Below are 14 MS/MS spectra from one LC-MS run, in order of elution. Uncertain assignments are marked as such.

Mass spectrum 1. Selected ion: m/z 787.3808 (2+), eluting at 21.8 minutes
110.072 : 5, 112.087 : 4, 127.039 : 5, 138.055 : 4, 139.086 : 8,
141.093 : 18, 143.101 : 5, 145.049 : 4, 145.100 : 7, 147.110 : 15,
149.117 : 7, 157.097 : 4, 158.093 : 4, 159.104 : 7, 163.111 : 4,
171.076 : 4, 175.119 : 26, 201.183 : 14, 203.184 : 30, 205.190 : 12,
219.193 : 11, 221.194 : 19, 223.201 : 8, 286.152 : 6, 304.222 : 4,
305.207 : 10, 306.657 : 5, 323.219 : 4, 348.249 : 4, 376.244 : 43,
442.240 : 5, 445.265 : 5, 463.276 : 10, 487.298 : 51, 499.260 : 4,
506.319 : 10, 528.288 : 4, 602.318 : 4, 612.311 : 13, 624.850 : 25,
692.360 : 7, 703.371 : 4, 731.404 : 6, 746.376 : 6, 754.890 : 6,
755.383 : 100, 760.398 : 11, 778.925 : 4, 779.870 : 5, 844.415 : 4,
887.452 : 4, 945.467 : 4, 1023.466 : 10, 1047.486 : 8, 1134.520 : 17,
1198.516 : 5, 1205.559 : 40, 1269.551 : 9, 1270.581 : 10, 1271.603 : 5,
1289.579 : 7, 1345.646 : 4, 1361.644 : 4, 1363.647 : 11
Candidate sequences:
1. (itraq8)-ASC(cam)TM(ox)TDALQR: 0.99
Calculated mass: 1572.7543 Da | Organism: Penaeus vannamei
Identified fragments:
175.119  y1
487.298  y4
602.318  y5
703.371  y6
1198.516  y10
376.244  b1
463.276  b2
1271.603  b9
158.093  y1-NH3
286.152  y2-NH3
887.452  y8-CH4SO
1047.486  y9-CH4SO
1134.520  y10-CH4SO
445.265  b2-H2O
1023.466  b7-CH4SO
348.249  a1
755.383  prec-CH4SO(2+)
112.087  imm(R-NH3)

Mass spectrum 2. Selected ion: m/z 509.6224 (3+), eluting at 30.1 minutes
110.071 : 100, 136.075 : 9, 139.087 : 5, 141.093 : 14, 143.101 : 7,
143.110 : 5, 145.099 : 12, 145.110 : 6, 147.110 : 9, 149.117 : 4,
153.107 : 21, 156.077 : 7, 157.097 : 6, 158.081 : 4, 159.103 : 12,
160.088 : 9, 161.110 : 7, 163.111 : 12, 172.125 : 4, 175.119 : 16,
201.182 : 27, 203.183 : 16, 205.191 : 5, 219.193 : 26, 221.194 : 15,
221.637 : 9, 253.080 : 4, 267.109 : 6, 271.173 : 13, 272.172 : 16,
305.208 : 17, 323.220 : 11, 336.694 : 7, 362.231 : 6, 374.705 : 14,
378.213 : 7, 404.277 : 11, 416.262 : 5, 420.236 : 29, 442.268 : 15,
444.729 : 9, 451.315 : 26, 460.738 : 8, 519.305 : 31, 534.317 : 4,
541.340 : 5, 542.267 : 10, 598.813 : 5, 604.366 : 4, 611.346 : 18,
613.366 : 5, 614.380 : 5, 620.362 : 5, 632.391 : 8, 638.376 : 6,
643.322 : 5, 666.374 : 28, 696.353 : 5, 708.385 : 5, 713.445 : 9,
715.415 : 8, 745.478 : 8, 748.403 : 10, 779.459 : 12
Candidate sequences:
1. (itraq8)-DVFIHC(cam)K(itraq8): 0.99
Calculated mass: 1525.8536 Da
Identified fragments:
451.315  y1
611.346  y2
748.403  y3
374.705  y3(2+)
420.236  b1
519.305  b2
666.374  b3
779.459  b4
638.376  a3
110.071  imm(H)
305.208  tag ion

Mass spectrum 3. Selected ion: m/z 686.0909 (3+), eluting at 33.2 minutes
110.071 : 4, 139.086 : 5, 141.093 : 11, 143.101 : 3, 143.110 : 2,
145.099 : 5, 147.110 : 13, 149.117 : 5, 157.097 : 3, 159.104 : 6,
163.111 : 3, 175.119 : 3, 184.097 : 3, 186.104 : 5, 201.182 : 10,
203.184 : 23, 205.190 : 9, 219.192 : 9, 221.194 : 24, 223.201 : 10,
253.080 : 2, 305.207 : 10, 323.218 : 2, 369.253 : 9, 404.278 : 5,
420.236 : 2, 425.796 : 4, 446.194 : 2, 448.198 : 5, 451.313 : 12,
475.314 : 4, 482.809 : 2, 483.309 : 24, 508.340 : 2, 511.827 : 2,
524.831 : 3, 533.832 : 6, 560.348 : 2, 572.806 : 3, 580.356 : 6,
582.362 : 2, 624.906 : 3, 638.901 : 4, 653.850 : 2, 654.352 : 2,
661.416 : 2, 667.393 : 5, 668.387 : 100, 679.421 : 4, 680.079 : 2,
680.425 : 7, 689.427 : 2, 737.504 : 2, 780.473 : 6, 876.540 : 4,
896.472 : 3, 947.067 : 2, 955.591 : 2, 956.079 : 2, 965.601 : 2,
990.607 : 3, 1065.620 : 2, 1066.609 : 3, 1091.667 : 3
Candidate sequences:
1. (itraq8)-K(itraq8)IDTPLTVEK(itraq8): 0.99
Calculated mass: 2055.2708 Da | Organism: Penaeus vannamei
Identified fragments:
451.313  y1
580.356  y2
679.421  y3
780.473  y4
990.607  y6
1091.667  y7
737.504  b1
369.253  b1(2+)
425.796  b2(2+)
965.601  b3
483.309  b3(2+)
533.832  b4(2+)
582.362  b5(2+)
638.901  b6(2+)
689.427  b7(2+)
661.416  y3-H2O
876.540  y5-NH3
524.831  b4-H2O(2+)
680.079  prec-H2O(3+)
680.425  prec-NH3(3+)
305.207  tag ion

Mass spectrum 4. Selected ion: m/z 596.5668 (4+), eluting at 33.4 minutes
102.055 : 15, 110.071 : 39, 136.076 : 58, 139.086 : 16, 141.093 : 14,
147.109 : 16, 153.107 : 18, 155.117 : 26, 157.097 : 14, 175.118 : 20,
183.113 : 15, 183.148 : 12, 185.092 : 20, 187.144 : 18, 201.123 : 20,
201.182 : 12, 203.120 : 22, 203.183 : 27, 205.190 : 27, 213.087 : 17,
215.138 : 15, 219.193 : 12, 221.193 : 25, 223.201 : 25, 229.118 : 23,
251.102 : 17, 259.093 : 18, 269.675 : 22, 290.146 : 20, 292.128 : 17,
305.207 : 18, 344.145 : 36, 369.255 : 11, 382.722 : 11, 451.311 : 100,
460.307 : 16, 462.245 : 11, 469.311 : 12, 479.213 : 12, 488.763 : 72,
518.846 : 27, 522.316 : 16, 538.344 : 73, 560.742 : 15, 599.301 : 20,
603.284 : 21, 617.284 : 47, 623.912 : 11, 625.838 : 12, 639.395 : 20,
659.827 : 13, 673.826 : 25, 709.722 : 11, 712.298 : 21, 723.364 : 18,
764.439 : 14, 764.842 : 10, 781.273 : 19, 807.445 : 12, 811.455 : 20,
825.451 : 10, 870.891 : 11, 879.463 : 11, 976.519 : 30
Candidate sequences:
1. IDDYQPQHVHIVIGETSK(itraq8): 0.99
Calculated mass: 2382.2486 Da
Identified fragments:
451.311  y1
538.344  y2
269.675  y2(2+)
639.395  y3
825.451  y5
229.118  b2
344.145  b3
617.284  b10(2+)
673.826  b11(2+)
723.364  b12(2+)
807.445  y5-H2O
201.123  a2
462.245  int PQHV
599.301  int PQHVH
102.055  imm(E)
110.071  imm(H)
136.076  imm(Y)

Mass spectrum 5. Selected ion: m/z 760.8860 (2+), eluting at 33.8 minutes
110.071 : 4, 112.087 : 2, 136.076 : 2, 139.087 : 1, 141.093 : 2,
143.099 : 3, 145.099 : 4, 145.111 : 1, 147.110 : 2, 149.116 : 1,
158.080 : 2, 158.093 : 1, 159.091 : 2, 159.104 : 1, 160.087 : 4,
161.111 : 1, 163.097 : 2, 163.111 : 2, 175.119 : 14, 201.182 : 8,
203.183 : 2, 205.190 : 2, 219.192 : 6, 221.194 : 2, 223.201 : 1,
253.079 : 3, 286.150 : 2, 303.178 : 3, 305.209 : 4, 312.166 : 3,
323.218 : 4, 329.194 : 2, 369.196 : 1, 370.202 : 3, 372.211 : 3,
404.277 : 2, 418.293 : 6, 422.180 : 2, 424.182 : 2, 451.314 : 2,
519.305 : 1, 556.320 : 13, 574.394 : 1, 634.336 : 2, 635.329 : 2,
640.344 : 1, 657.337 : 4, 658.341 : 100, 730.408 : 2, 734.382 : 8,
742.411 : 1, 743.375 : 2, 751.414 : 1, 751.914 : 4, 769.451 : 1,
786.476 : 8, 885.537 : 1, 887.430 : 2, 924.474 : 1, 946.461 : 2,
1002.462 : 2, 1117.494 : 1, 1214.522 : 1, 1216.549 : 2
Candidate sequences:
1. (itraq8)-VDDAWEATPGR: 0.65
Identified fragments:
175.119  y1
329.194  y3
887.430  y8
1002.462  y9
1117.494  y10
404.277  b1
519.305  b2
634.336  b3
158.093  y1-NH3
312.166  y3-NH3
112.087  imm(R-NH3)
159.091  imm(W)

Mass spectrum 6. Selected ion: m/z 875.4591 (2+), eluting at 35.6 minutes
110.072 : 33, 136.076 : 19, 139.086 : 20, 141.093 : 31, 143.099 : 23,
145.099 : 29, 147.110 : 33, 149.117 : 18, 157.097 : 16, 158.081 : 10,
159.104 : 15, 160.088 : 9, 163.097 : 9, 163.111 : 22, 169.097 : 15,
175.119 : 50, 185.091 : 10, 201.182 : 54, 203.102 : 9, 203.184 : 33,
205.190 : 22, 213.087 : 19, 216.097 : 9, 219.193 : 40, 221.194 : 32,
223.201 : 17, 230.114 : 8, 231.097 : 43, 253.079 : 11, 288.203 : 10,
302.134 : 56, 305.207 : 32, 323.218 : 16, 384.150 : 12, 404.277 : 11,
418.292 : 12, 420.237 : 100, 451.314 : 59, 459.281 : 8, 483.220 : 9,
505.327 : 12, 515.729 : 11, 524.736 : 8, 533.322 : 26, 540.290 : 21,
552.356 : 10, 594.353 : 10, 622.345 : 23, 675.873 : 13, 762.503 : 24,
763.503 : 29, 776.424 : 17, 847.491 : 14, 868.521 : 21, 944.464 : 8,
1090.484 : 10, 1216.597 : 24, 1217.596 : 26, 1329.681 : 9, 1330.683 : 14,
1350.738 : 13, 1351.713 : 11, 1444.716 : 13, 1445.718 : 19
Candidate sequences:
1. (itraq8)-DLPLSTYDEVHR picked at isotope +1: 0.55
Identified fragments:
175.119  y1
540.290  y4
1216.597  y10
1329.681  y11
420.237  b1
533.322  b2
505.327  a2
110.072  imm(H)
136.076  imm(Y)
1217.596  y10 13C
1330.683  y11 13C

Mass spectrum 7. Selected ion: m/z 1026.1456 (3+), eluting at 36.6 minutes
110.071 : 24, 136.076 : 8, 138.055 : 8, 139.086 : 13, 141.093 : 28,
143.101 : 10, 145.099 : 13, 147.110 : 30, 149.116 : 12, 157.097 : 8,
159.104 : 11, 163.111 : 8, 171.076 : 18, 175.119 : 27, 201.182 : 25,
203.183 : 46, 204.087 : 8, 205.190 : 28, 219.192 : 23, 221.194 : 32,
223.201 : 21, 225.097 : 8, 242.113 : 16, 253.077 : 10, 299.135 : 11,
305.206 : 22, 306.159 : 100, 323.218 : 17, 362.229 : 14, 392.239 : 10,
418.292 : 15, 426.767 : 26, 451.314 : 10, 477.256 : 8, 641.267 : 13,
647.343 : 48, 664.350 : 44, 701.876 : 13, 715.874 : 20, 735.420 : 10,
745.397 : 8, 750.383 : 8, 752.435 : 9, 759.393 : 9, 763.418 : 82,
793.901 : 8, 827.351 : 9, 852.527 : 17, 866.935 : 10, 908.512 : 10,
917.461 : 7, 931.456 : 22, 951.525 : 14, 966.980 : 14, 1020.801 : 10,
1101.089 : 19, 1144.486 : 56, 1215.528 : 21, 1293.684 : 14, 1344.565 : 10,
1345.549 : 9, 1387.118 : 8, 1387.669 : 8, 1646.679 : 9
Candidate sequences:
1. (itraq8)-K(itraq8)DYYDH(ox)SAQEAPGYWGYDMR: 0.50
Identified fragments:
175.119  y1
306.159  y2
641.267  y5
827.351  y6
1144.486  y9
1215.528  y10
1344.565  y11
852.527  b2
426.767  b2(2+)
1293.684  b5
647.343  b5(2+)
866.935  b9(2+)
931.456  b10(2+)
966.980  b11(2+)
793.901  b8-H2O(2+)
110.071  imm(H)
136.076  imm(Y)

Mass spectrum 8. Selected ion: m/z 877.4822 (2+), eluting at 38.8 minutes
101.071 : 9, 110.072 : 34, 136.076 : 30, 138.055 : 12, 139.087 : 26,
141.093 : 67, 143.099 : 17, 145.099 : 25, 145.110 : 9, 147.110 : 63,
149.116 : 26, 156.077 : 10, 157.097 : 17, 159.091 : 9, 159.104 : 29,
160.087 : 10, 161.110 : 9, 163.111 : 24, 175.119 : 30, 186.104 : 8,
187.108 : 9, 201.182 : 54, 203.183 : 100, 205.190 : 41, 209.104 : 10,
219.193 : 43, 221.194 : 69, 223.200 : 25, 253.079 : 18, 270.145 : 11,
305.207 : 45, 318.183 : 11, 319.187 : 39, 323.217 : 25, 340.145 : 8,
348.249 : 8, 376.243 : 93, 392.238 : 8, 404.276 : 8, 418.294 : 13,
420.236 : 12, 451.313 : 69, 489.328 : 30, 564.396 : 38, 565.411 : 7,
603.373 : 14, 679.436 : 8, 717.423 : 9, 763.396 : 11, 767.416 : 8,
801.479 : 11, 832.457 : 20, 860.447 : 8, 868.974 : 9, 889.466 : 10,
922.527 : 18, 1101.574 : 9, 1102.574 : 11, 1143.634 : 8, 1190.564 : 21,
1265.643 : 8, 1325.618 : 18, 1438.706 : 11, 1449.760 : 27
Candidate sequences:
1. (itraq8)-AINNDGWDLK(itraq8): 0.99
Calculated mass: 1752.9620 Da
Identified fragments:
451.313  y1
564.396  y2
679.436  y3
922.527  y5
1265.643  y8
376.243  b1
489.328  b2
603.373  b3
717.423  b4
832.457  b5
889.466  b6
1190.564  b8
348.249  a1
868.974  prec-NH3(2+)
159.091  imm(W)

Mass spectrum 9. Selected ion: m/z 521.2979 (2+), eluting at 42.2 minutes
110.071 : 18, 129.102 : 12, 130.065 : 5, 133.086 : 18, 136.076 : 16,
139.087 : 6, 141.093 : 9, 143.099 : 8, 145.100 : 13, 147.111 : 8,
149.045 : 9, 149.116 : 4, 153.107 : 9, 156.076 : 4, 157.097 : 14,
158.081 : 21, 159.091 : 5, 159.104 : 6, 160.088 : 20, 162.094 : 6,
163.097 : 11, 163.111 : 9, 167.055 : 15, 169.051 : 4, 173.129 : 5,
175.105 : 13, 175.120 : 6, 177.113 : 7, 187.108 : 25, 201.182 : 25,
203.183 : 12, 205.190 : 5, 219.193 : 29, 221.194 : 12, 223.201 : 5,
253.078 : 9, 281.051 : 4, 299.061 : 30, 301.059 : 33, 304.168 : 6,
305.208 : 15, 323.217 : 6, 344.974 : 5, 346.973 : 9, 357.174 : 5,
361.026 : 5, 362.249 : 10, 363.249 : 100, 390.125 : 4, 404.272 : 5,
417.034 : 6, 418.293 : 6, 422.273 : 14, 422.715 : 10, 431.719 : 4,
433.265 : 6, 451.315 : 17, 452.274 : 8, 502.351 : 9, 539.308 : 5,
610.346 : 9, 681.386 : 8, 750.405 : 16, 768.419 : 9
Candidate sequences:
1. (itraq8)-FSAASVGV: 0.80
Identified fragments:
175.105  y2
452.274  b1
539.308  b2
610.346  b3
681.386  b4
768.419  b5
157.097  y2-H2O
750.405  b5-H2O
305.208  tag ion

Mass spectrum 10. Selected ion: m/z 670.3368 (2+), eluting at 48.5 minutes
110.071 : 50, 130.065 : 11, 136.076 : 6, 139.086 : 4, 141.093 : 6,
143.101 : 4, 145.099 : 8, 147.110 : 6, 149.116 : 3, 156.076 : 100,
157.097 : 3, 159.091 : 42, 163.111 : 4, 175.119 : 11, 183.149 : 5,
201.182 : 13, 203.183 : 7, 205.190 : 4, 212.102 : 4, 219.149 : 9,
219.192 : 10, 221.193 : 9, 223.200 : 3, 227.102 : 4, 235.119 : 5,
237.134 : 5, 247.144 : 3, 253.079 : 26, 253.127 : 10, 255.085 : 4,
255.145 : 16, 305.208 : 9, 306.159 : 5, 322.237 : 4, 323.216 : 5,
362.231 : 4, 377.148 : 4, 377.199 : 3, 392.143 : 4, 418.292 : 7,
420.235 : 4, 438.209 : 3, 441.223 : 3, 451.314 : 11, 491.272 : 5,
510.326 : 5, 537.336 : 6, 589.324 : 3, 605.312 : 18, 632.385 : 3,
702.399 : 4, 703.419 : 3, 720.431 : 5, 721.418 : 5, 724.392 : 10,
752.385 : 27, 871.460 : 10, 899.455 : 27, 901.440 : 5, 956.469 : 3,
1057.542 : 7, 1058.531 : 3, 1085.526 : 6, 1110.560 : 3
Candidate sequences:
1. (itraq8)-GENFFWVH: 0.99
Calculated mass: 1338.6664 Da
Identified fragments:
156.076  y1
255.145  y2
441.223  y3
362.231  b1
491.272  b2
605.312  b3
752.385  b4
899.455  b5
1085.526  b6
237.134  y2-H2O
724.392  a4
871.460  a5
1057.542  a6
110.071  imm(H)
159.091  imm(W)

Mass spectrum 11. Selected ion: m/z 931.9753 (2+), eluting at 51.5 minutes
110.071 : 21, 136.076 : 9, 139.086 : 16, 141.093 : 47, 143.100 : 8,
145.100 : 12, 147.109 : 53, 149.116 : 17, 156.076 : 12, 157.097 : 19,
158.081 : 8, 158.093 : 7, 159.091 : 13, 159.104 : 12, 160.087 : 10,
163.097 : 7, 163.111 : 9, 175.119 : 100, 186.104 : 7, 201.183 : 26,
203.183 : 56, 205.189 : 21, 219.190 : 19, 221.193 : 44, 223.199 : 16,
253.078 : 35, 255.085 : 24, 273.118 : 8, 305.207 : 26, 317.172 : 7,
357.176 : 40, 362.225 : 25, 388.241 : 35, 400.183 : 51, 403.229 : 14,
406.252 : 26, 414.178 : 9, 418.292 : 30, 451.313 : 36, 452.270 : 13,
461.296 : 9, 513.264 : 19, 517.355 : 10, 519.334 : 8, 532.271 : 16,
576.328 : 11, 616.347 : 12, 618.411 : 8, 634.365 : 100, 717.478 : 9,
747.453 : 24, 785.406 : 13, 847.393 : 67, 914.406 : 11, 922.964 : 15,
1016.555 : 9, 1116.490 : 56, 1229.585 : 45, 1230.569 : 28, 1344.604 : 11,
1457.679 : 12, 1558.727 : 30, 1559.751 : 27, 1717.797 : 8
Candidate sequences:
1. (itraq8)-TLDLPGDWEELDR: 0.99
Calculated mass: 1861.9365 Da | Organism: Penaeus vannamei
Identified fragments:
175.119  y1
403.229  y3
532.271  y4
847.393  y6
1116.490  y9
1229.585  y10
1344.604  y11
1457.679  y12
634.365  b3
747.453  b4
1016.555  b7
158.093  y1-NH3
273.118  y2-NH3
922.964  prec-H2O(2+)
159.091  imm(W)

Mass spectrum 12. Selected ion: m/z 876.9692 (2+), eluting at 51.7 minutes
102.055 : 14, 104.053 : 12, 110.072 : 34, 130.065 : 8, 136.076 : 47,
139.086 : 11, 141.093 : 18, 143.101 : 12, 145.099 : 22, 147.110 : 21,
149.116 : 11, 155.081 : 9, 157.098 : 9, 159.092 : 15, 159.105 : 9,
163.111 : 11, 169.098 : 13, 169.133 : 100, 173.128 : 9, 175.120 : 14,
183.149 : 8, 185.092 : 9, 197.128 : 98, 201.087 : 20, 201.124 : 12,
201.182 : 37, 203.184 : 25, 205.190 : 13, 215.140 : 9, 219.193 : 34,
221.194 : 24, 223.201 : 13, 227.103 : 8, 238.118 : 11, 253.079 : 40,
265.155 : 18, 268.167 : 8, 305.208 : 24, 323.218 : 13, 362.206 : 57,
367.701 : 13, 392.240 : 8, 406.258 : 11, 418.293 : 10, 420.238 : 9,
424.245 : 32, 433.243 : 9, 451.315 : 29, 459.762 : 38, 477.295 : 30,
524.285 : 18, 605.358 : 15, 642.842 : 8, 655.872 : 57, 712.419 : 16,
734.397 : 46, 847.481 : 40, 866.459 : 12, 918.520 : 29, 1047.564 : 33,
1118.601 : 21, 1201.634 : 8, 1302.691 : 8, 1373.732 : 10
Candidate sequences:
1. (itraq8)-TAQEIAEATTAPVF: 0.99
Calculated mass: 1751.9248 Da
Identified fragments:
265.155  y2
362.206  y3
433.243  y4
406.258  b1
477.295  b2
605.358  b3
734.397  b4
847.481  b5
918.520  b6
1047.564  b7
1118.601  b8
1201.634  b9-H2O
1302.691  b10-H2O
1373.732  b11-H2O
268.167  int APV
102.055  imm(E)

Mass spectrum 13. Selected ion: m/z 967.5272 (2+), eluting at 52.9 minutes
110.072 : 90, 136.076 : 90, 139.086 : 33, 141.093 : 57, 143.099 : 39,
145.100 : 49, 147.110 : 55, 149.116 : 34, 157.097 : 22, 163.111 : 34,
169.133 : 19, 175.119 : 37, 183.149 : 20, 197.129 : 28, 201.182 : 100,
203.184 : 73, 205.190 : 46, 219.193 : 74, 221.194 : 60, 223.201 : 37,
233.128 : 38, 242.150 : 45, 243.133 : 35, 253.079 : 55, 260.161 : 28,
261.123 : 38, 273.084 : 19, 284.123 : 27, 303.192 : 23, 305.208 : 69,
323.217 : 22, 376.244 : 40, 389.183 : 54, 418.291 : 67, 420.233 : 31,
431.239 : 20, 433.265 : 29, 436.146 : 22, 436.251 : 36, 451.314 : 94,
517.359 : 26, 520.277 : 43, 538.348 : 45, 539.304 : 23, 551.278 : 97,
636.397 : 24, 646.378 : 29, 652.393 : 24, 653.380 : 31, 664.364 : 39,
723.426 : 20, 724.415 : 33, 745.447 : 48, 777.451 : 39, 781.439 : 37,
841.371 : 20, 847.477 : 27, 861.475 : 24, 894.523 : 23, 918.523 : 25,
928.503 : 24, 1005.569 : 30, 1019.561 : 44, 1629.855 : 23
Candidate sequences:
1. (itraq8)-MDILLDYEGQK(itraq8) picked at isotope +1: 0.99
Calculated mass: 1932.0488 Da | Organism: Penaeus vannamei
Identified fragments:
451.314  y1
636.397  y3
928.503  y5
436.251  b1
551.278  b2
664.364  b3
777.451  b4
1005.569  b6
136.076  imm(Y)

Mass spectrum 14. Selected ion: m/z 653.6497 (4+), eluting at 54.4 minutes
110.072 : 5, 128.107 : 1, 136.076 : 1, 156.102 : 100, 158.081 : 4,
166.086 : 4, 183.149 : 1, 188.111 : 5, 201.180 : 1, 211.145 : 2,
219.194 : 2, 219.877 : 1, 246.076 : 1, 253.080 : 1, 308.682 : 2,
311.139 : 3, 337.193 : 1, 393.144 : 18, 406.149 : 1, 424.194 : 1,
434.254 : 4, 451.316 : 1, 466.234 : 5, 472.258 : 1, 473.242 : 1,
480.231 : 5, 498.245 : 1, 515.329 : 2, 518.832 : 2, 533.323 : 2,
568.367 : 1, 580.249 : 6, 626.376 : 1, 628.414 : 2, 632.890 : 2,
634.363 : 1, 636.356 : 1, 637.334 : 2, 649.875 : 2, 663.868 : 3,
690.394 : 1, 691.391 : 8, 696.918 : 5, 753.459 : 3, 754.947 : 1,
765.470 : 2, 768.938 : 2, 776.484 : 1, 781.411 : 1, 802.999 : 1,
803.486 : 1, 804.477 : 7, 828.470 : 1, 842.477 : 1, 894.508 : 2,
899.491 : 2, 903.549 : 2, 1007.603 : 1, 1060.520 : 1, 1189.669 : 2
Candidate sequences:
1. (itraq8)-K(itraq8)GLEVEQLVIEHILVQR: 0.90
Calculated mass: 2610.5682 Da | Organism: Penaeus vannamei
Identified fragments:
515.329  y4
628.414  y5
765.470  y6
894.508  y7
1007.603  y8
518.832  b4(2+)
568.367  b5(2+)
632.890  b6(2+)
696.918  b7(2+)
753.459  b8(2+)
802.999  b9(2+)
110.072  imm(H)

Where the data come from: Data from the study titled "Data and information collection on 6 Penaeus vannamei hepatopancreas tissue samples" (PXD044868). Species sampled: Penaeus vannamei. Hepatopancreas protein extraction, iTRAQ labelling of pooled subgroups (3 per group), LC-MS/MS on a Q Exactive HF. The sample: material: hepatopancreas; treatment: white spot syndrome virus infection; time: 12 h post infection. Protease for the digest: trypsin. The instrument used was Q Exactive HF.